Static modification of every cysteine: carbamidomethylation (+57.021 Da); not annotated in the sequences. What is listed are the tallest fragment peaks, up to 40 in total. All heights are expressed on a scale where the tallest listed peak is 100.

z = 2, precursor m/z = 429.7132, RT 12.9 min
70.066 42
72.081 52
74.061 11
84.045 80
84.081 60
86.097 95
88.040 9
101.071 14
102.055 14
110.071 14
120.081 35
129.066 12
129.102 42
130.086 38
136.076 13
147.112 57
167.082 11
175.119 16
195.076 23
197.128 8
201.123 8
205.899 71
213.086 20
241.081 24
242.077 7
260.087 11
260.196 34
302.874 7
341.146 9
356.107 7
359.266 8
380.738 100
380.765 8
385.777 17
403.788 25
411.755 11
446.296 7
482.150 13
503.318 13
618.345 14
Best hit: [-17.0265]-QEDGSVLK
Est. probability: 0.99
Also possible: none
Theoretical neutral mass: 857.4131 Da; Mass error: -1.4 ppm; Matched intensity: 59%; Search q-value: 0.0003; Protein: Protein-glutamine gamma-glutamyltransferase 2 (Tgm2, P21981); Residues: 407-414; Taxon: Mus musculus
Fragment annotation:
70.066 42 none
72.081 52 V immonium
74.061 11 none
84.045 80 a1
84.081 60 K-NH3 immonium
86.097 95 L/I immonium
88.040 9 D immonium
101.071 14 Q immonium
102.055 14 E immonium
110.071 14 none
120.081 35 none
129.066 12 none
129.102 42 y1-H2O
130.086 38 y1-NH3
136.076 13 none
147.112 57 y1
167.082 11 none
175.119 16 none
195.076 23 none
197.128 8 none
201.123 8 none
205.899 71 none
213.086 20 a2
241.081 24 b2
242.077 7 internal-DGS-H2O
260.087 11 internal-DGS
260.196 34 y2
302.874 7 none
341.146 9 none
356.107 7 b3
359.266 8 y3
380.738 100 none
380.765 8 none
385.777 17 none
403.788 25 none
411.755 11 none
446.296 7 y4
482.150 13 b5-H2O
503.318 13 y5
618.345 14 y6

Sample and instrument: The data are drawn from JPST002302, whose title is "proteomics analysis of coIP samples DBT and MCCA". Organism of origin: Mus musculus. Digestion protease: trypsin. The fragmentation method was HCD, and the measurements were made on Q Exactive.